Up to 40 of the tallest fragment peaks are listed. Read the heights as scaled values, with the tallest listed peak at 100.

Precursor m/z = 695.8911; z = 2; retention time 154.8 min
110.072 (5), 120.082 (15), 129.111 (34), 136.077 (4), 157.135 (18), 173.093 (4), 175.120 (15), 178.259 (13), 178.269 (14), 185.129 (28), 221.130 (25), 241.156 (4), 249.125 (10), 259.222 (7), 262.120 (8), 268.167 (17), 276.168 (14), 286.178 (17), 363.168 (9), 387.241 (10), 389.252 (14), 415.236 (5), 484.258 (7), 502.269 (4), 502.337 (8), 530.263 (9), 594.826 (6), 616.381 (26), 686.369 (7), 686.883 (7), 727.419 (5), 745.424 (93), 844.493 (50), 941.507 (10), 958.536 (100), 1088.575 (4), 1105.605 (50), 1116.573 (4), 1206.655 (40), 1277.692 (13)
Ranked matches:
1. LATFNVENLLTR, probability 99%
Chemical formula: C62H103N17O19
Monoisotopic mass: 1389.7616 Da
Precursor error: +4.3 ppm
Share of listed intensity explained: 85%
Cleavages seen: 11 of 11
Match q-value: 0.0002
Source protein: Endonuclease/exonuclease/phosphatase family protein (RHE_CH02722, Q2K6P4)
Fragment matches:
175.120,y1
276.168,y2
389.252,y3
502.337,y4
616.381,y5
745.424,y6
844.493,y7
958.536,y8
1105.605,y9
1206.655,y10
1277.692,y11
185.129,b2
286.178,b3
727.419,y6-H2O
941.507,y8-NH3
1088.575,y9-NH3
594.826,y10-H2O^2
268.167,b3-H2O
415.236,b4-H2O
530.263,b5-NH3
157.135,a2
686.883,precursor-H2O^2
173.093,AT internal
221.130,TF-CO internal
249.125,TF internal
262.120,FN internal
363.168,TFN internal
120.082,immonium F

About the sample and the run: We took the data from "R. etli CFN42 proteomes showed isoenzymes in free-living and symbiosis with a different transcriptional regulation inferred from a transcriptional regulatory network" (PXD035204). The sample was prepared from Rhizobium etli CFN 42. Sample conditions: strain: CFN42; material: bacteroids from root nodules; setting: symbiosis with Phaseolus vulgaris; time: 18 days post-inoculation. The proteins underwent trypsin digestion. Note that the data were acquired on LTQ with HCD fragmentation.